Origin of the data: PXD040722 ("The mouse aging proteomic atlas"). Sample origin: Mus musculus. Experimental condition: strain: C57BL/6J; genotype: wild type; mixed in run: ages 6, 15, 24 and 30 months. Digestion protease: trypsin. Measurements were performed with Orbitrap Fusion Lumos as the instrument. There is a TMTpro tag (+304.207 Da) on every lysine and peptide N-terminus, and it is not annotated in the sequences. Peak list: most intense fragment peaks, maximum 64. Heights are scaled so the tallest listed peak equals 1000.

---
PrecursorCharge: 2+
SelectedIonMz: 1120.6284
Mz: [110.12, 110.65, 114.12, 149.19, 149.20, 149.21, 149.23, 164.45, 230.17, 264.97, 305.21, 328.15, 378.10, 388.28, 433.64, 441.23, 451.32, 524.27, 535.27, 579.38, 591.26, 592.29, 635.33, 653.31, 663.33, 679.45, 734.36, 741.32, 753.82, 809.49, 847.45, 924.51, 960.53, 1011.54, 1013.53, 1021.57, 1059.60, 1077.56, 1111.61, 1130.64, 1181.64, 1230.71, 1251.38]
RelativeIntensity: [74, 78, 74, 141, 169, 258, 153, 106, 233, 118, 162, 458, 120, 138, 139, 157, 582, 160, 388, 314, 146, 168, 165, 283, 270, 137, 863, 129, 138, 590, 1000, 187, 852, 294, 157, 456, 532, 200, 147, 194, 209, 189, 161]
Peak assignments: 451.32 [y1]; 579.38 [y2]; 809.49 [y4]; 924.51 [y5]; 1011.54 [y6]; 1181.64 [y8]; 535.27 [b2]; 592.29 [b3]; 663.33 [b4]; 734.36 [b5]; 847.45 [b6]; 960.53 [b7]; 1059.60 [b8]; 1130.64 [b9]; 635.33 [a4]; 1111.61 [precursor-H2O^2]; 305.21 [cleaved tag]
Peptide call: DDGAAILVAVSN[Deamidated]MVQK
Match probability: 0.99
Formula: C85[13C]14H168N20[15N]4O31S
Calculated mass: 2239.2379 Da
Mass error: +1.9 ppm
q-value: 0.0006
Protein match: NADH-ubiquinone oxidoreductase 75 kDa subunit, mitochondrial (Ndufs1, Q91VD9)
Species: Mus musculus
Stretches of unproven order: D1-D2, M13-V14